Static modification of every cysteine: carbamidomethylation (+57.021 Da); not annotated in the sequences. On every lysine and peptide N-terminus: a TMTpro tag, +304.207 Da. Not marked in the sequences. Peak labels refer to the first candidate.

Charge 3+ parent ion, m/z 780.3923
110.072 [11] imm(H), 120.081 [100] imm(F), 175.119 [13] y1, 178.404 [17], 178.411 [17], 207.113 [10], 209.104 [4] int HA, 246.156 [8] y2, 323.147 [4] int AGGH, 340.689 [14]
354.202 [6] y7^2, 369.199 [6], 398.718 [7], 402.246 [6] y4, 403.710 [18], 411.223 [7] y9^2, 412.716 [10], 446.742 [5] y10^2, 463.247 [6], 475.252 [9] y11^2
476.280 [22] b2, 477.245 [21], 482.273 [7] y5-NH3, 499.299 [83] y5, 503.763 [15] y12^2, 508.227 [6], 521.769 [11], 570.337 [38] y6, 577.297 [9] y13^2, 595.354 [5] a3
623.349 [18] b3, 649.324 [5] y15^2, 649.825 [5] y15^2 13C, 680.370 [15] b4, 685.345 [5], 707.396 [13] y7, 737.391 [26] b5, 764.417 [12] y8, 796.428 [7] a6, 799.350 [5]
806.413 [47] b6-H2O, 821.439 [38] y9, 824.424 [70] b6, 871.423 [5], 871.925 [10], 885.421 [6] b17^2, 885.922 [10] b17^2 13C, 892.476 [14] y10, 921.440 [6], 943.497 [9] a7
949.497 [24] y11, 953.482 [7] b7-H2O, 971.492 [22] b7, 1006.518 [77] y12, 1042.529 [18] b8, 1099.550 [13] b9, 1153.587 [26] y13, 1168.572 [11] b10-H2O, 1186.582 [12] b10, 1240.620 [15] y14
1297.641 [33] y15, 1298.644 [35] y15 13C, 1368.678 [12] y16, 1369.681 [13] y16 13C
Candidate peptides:
  GNFGGSFAGSFGGAGGHAPGVAR [0.99]
Mods: only the fixed ones
Bond coverage: 20 of 22
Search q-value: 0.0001
Protein's organism: Homo sapiens
Observed mass: 2338.155 Da
Residues the ladder does not order: G1-N2, G20-V21

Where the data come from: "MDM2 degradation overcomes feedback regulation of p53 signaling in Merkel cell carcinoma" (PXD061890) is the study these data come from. Organism: Homo sapiens. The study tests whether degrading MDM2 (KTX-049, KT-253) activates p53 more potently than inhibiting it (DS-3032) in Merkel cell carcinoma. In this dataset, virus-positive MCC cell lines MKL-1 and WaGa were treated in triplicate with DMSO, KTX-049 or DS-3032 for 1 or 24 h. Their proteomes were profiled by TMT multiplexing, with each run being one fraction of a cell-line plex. The proteins had been digested by trypsin. MS/MS on Orbitrap Fusion Lumos, fragmentation by HCD.